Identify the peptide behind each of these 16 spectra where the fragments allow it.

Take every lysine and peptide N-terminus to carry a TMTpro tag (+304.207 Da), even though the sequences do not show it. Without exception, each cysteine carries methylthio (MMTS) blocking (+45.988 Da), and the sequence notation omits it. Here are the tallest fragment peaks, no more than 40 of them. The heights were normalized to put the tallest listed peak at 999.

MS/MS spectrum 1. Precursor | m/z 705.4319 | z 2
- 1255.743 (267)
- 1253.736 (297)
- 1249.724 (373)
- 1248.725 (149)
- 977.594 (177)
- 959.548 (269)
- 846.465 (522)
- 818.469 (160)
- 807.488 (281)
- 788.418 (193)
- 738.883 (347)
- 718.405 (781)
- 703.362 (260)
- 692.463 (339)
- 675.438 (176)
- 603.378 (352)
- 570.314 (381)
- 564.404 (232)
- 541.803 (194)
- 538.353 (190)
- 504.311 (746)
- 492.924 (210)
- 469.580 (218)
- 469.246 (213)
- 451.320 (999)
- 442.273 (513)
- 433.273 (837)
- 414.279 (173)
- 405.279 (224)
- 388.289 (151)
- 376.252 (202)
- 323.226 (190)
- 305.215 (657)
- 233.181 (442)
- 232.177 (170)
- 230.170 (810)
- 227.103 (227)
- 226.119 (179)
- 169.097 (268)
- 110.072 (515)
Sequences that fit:
1. QAVDQIK 0.99
Fragment ions:
305.215,tag ion
405.279,a1
433.273,b1
451.320,y1
504.311,b2
564.404,y2
603.378,b3
675.438,y3-NH3
692.463,y3
718.405,b4
807.488,y4
818.469,a5
846.465,b5
959.548,b6
977.594,y6

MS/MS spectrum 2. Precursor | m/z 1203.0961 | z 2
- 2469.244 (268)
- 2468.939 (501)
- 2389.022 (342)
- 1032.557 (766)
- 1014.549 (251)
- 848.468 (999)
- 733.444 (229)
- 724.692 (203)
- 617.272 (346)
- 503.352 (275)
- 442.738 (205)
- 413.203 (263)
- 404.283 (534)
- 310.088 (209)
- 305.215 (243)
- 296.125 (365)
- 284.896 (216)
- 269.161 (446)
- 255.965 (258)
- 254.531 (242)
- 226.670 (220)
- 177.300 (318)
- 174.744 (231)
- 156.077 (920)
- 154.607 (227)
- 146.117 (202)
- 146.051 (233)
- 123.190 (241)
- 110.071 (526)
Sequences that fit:
1. VVETDPSPYCIVAPDTVIH 0.90
Fragment ions:
110.071,imm. H
156.077,y1
269.161,y2
305.215,tag ion
404.283,b1
413.203,PDTV internal
503.352,b2
733.444,b4
848.468,b5
1014.549,b7-H2O
1032.557,b7

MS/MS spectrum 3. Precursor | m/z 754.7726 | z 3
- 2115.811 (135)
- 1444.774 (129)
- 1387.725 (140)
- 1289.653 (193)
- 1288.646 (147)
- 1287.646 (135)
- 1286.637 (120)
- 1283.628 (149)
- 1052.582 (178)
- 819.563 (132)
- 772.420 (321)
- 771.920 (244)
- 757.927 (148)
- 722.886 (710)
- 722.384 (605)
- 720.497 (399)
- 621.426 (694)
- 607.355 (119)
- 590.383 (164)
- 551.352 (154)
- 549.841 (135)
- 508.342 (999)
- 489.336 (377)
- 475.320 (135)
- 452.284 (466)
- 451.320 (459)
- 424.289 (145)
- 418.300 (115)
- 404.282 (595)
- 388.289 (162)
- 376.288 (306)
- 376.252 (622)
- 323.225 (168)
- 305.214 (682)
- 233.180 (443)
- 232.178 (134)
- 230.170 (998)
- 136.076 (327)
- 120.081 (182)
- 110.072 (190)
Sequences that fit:
1. VFKDDDDVVIGK 0.99
Fragment ions:
120.081,imm. F
305.214,tag ion
376.288,a1
404.282,b1
451.320,y1
508.342,y2
549.841,b4 2+
551.352,b2
607.355,b5 2+
621.426,y3
720.497,y4
722.384,b7 2+
722.886,b7 2+ isotope
771.920,b8 2+
772.420,b8 2+ isotope
819.563,y5

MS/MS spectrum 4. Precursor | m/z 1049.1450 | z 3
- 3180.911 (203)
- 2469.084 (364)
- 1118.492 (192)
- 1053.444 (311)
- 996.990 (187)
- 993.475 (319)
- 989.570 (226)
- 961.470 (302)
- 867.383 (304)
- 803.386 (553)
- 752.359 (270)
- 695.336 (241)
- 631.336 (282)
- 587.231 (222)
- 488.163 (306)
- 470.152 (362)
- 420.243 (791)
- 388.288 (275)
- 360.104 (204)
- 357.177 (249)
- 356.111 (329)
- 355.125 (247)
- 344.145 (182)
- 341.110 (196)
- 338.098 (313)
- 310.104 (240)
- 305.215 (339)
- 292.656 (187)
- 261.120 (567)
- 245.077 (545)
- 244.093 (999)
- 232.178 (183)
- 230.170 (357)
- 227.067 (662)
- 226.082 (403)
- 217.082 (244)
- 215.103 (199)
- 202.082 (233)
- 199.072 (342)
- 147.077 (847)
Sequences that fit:
1. DM[Oxidation]QGDGEEQNKEALQDVEDENQ 0.90
Fragment ions:
147.077,y1
244.093,y2-NH3
261.120,y2
305.215,tag ion
344.145,DVE internal
357.177,LQD internal
420.243,b1
488.163,y4-NH3
631.336,b3-CH4SO
695.336,b3
752.359,b4
803.386,b5-CH4SO
867.383,b5
993.475,b12 2+
1053.444,b7
1118.492,b8-CH4SO

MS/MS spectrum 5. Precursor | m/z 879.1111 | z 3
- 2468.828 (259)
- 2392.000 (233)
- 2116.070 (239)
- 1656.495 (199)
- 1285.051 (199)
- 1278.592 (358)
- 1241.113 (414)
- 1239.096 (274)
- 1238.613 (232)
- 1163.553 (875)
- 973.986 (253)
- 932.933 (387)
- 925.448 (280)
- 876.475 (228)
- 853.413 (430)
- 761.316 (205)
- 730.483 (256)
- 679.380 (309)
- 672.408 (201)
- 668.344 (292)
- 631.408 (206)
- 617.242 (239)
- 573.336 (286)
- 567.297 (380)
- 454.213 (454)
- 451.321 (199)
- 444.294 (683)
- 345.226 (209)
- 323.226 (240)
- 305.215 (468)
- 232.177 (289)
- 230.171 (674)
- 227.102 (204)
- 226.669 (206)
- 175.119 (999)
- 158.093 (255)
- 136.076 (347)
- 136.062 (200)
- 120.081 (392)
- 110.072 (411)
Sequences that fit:
1. CLTEGAKDECNVVEVVAR 0.99
Fragment ions:
158.093,y1-NH3
175.119,y1
305.215,tag ion
345.226,y3
444.294,y4
454.213,b1
567.297,b2
573.336,y5
668.344,b3
672.408,y6
679.380,b7 2+
925.448,b6
932.933,b11 2+
1163.553,y10
1278.592,y11

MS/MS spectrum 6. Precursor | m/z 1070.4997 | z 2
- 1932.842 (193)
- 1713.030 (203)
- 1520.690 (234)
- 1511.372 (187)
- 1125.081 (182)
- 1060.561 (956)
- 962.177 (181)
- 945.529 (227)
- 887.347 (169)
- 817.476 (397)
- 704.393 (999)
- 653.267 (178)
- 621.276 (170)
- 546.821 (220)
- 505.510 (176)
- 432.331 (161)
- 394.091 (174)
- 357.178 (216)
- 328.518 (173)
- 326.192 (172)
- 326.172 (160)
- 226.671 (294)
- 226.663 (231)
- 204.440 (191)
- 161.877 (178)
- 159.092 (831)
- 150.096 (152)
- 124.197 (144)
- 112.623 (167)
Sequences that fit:
1. QDGVLQDWVIDDCIGN 0.80
Fragment ions:
159.092,imm. W
357.178,LQD internal
704.393,b4
817.476,b5
945.529,b6
1060.561,b7

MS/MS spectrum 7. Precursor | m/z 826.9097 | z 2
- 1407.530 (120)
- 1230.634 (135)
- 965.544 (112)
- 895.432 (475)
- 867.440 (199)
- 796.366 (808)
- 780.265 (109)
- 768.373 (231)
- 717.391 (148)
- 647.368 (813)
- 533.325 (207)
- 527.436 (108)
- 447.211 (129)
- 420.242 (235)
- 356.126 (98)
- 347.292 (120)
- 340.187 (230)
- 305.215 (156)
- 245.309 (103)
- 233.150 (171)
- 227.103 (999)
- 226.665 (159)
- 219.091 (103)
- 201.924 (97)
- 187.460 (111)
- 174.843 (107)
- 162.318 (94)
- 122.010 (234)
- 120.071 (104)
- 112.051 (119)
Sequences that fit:
1. DLNCVPEIADTL 0.99
Fragment ions:
233.150,y2
305.215,tag ion
340.187,PEI internal
420.242,b1
533.325,b2
647.368,b3
768.373,a4
796.366,b4
867.440,a5
895.432,b5

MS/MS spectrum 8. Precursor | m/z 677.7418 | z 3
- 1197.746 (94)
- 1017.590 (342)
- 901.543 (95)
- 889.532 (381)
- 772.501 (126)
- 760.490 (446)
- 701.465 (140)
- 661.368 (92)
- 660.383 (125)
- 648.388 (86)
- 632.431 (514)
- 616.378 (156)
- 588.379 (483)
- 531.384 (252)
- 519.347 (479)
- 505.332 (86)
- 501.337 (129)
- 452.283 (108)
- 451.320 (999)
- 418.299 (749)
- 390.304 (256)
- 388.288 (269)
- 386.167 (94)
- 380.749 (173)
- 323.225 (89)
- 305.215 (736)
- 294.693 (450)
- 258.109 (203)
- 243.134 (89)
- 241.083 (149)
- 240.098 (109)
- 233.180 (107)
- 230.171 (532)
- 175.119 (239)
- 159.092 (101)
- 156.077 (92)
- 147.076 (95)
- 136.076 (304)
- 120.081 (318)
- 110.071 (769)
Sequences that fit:
1. ITLQEQIEAIHK 0.90
Fragment ions:
110.071,imm. H
240.098,QE-H2O internal
243.134,IE internal
258.109,QE internal
294.693,y2 2+
305.215,tag ion
386.167,QEQ internal
390.304,a1
418.299,b1
451.320,y1
501.337,b2-H2O
519.347,b2
588.379,y2
632.431,b3
701.465,y3
760.490,b4
772.501,y4
889.532,b5
901.543,y5
1017.590,b6

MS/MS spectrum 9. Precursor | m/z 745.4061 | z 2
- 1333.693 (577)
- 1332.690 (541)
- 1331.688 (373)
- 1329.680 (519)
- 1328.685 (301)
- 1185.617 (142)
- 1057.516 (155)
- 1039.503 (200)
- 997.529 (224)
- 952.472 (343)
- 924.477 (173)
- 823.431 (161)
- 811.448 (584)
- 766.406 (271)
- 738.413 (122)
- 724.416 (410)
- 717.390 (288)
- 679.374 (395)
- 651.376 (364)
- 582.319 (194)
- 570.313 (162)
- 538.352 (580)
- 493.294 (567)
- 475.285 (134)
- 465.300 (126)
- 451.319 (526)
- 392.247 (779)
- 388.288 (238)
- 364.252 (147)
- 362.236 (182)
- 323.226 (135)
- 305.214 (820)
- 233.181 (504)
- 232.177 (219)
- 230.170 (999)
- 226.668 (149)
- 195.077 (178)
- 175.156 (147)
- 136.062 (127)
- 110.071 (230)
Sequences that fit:
1. STWSGESK 0.99
Fragment ions:
305.214,tag ion
364.252,a1
392.247,b1
451.319,y1
465.300,a2
475.285,b2-H2O
493.294,b2
538.352,y2
651.376,a3
679.374,b3
724.416,y4
738.413,a4
766.406,b4
811.448,y5
823.431,b5
924.477,a6
952.472,b6
997.529,y6
1039.503,b7

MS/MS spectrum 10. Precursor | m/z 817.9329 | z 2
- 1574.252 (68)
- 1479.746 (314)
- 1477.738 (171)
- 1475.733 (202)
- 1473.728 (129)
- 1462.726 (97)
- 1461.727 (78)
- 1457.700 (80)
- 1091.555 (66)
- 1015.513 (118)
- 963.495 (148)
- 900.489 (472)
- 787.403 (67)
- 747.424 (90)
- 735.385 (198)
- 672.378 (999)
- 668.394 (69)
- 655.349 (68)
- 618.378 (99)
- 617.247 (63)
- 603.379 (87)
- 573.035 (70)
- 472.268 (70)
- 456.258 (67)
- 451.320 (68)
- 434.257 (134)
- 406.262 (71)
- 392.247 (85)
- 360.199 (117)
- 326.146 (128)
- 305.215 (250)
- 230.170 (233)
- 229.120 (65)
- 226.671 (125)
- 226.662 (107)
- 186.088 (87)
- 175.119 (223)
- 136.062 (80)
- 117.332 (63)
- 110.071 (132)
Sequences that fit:
1. SVEDIDAGAIGQR 0.99
Fragment ions:
175.119,y1
186.088,GQ internal
229.120,VE internal
305.215,tag ion
360.199,y3
392.247,b1
456.258,y4-NH3
655.349,y7-NH3
672.378,y7
735.385,b4
787.403,y8
900.489,y9
963.495,b6
1015.513,y10
1091.555,b8

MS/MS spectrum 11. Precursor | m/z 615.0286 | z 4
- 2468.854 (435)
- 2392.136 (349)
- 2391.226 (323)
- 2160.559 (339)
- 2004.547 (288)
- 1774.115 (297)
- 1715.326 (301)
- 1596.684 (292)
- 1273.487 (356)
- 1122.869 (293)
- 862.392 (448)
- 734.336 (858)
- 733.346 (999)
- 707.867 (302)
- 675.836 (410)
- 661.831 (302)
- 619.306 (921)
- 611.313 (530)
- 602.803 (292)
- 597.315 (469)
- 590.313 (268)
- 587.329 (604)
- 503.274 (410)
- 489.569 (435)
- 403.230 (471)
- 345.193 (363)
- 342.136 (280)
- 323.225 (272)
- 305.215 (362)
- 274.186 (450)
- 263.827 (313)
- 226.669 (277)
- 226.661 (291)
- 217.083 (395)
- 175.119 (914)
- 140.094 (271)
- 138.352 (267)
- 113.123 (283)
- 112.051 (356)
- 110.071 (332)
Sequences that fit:
1. RRGDSESEEDEQDSEEVR via the M+1 peak 0.95
Fragment ions:
175.119,y1
217.083,SE internal
263.827,b4 3+
274.186,y2
305.215,tag ion
403.230,y3
503.274,b6 2+
602.803,b8-NH3 2+
611.313,b8 2+
619.306,y5
675.836,b9 2+
733.346,b10 2+
734.336,y6
862.392,y7

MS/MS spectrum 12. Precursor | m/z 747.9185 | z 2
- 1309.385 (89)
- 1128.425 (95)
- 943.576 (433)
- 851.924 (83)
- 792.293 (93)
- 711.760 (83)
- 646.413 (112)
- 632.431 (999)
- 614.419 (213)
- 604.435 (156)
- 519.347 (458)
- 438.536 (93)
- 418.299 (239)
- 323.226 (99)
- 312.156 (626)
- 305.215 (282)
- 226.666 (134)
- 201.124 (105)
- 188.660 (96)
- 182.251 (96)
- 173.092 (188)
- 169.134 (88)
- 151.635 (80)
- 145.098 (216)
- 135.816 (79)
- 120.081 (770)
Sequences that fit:
1. ITLPVDFVTAD 0.55
Fragment ions:
120.081,imm. F
145.098,TA-CO internal
173.092,TA internal
201.124,VT internal
305.215,tag ion
312.156,PVD internal
418.299,b1
519.347,b2
604.435,a3
614.419,b3-H2O
632.431,b3
943.576,b6

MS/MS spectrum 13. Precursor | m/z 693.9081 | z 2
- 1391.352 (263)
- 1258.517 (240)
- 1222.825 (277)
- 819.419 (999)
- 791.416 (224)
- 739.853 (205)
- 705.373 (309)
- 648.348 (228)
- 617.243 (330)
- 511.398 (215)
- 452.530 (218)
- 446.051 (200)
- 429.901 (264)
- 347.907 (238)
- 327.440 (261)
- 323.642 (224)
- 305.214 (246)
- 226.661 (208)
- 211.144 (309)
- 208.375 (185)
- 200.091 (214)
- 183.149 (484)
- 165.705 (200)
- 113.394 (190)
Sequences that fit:
1. DLDGNIPLLL 0.45
Fragment ions:
305.214,tag ion
648.348,b3
705.373,b4
819.419,b5

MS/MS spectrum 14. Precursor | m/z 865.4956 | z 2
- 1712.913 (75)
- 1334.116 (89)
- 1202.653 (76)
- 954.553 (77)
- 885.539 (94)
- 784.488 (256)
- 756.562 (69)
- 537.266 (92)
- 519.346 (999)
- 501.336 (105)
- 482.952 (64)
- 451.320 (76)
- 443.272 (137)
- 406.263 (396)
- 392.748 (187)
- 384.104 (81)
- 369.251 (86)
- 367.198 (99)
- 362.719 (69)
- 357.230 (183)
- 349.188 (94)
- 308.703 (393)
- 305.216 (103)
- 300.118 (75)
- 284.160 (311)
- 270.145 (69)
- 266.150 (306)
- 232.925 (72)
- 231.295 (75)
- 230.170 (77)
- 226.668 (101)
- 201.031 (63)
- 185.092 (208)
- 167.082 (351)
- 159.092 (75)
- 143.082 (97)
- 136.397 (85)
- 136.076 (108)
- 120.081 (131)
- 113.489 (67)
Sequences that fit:
1. TLPPATSTEPSVIL 0.85
Fragment ions:
266.150,PPA internal
270.145,PAT internal
284.160,PSV internal
305.216,tag ion
367.198,PPAT internal
406.263,b1
501.336,b2-H2O
519.346,b2
784.488,b5
885.539,b6
954.553,b7-H2O
1202.653,b9

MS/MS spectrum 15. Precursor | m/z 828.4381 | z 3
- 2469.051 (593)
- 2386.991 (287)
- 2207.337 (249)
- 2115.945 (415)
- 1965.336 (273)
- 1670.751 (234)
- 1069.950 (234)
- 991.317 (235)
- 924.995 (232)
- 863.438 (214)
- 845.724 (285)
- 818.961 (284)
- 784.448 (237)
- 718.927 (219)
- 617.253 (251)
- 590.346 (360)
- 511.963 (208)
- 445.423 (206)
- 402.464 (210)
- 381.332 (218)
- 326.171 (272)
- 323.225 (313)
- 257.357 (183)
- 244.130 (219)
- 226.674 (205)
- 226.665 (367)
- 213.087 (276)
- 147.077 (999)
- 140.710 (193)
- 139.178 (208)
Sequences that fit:
1. GLDWVKEEAPDILCLQ 0.90
Fragment ions:
147.077,y1
326.171,PDI internal
590.346,b3
718.927,b7 2+
818.961,b9 2+
924.995,b11 2+

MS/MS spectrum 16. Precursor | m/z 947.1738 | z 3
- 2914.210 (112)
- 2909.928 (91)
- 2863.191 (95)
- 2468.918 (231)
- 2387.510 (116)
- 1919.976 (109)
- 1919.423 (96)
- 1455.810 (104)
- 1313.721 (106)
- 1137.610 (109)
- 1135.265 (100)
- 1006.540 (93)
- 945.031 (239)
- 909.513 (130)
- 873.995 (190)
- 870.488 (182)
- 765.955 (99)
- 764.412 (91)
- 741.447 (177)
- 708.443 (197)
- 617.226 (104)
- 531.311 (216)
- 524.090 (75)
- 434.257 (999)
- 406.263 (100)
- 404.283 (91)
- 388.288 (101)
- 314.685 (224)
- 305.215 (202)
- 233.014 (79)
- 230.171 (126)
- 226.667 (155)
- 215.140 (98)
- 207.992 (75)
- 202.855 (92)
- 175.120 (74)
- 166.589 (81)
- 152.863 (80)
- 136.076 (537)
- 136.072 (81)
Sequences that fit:
1. EPPLELKDTDAAVGDNIGYIT 0.99
Fragment ions:
136.076,imm. Y
215.140,y2-H2O
305.215,tag ion
406.263,a1
434.257,b1
531.311,b2
708.443,b7 2+
741.447,b4
764.412,KDTD internal
765.955,b8 2+
870.488,b5
873.995,b10 2+
909.513,b11 2+
945.031,b12 2+
1137.610,b16 2+

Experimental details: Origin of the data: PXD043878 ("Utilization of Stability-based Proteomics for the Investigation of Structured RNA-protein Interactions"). The origin of the sample is Homo sapiens. LNCaP nuclear lysates treated with RNA ligands; SPROX, TPP or triple helix pulldown; iFASP digestion, TMT 16-plex labelling, offline C18 cleanup; LC-MS/MS on Orbitrap Exploris 480. Conditions of this sample: strain: LNCaP; material: nuclear lysate. Protease: trypsin. These are HCD spectra acquired on Orbitrap Exploris 480.